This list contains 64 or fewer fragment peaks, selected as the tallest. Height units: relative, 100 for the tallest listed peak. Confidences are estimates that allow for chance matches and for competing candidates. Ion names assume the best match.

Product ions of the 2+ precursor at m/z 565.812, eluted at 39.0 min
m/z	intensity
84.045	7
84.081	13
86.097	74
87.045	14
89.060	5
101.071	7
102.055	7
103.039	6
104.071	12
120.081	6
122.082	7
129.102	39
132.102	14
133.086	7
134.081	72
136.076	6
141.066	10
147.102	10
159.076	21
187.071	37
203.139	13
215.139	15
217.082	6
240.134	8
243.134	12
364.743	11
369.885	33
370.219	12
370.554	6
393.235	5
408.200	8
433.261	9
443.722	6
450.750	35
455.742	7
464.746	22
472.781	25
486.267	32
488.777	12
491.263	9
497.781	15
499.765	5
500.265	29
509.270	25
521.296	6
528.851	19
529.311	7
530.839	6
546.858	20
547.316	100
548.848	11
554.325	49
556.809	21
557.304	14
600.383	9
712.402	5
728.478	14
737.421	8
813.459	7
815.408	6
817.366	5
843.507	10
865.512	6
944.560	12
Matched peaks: y1 +I = 132.10; y2 +A = 203.14; y5 +RQI = 600.38; y6 +K = 728.48; y6²⁺ = 364.74; y7 +D = 843.51; y8 +T = 944.56; y8²⁺ = 472.78; b2 +GE = 187.07; b7 = 815.41; b7²⁺ = 408.20; b8²⁺ +I = 464.75; b9²⁺ +A = 500.27; b8-H2O²⁺ = 455.74; b9-H2O²⁺ = 491.26; a2 = 159.08; precursor-H2O²⁺ = 556.81; precursor-NH3²⁺ = 557.30; Imm-E-H2O = 84.05; Imm-K-NH3 = 84.08; Imm-L/I = 86.10; Imm-Q = 101.07; Imm-E = 102.06
What it could be:
1. GETDKRQIAI, very strong
Modifications: none | Calculated monoisotopic mass: 1129.6091 Da | Bond coverage: 7 of 9 | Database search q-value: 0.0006 | Protein: Integrator complex subunit 8 (INTS8, Q75QN2) | Location: 949-958 | Observed mass: 1129.609 Da | Order taken from the database: G1-E2, R6-Q7

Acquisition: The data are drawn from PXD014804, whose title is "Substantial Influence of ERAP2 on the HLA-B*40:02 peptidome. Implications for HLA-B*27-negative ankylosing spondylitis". The sample was sourced from Homo sapiens. Sample details: strain: HMy2.C1R transfected with HLA-B*40:02; material: B lymphoblastoid cells; extract: HLA class I-bound peptides (W6/32 immunoaffinity, acid elution). The peptides were measured without protease digestion. Tandem mass spectra were obtained on Q Exactive by means of HCD fragmentation.